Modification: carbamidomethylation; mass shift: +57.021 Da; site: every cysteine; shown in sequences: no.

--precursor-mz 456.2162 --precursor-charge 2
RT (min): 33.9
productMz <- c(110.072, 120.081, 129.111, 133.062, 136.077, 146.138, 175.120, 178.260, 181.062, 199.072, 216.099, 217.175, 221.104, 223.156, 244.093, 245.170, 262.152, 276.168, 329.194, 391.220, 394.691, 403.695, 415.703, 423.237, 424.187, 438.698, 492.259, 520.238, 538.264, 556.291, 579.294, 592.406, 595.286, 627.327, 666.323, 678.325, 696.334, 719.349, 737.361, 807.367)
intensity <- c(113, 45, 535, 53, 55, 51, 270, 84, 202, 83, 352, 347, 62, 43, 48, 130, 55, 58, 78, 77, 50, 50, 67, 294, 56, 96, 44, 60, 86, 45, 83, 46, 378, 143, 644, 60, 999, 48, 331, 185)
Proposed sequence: SQTGDFTR
Est. probability: 0.99
Modified residues: none | Elemental formula: C37H58N12O15 | Theoretical neutral mass: 910.4145 Da | Precursor mass error: +3.7 ppm | Explained intensity: 44% | Backbone bonds with an ion: 6 of 7 | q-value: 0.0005 | Protein's organism: Rhizobium etli | Measured neutral mass: 910.418 Da | Residues the ladder does not order: S1-Q2
Peak labels: 120.08 imm F, 175.12 y1, 199.07 b2-NH3, 216.10 b2, 276.17 y2, 403.70 y7-H2O++, 423.24 y3, 538.26 y4, 595.29 y5, 678.33 y6-H2O, 696.33 y6, 807.37 y7-NH3

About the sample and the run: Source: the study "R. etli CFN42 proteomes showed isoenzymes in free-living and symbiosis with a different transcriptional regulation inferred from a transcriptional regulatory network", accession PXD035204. The sample was taken from Rhizobium etli CFN 42. The sample: strain: CFN42; material: bacteroids from root nodules; setting: symbiosis with Phaseolus vulgaris; time: 18 days post-inoculation. Proteins were proteolysed with trypsin. Note that the data were acquired on LTQ with HCD fragmentation.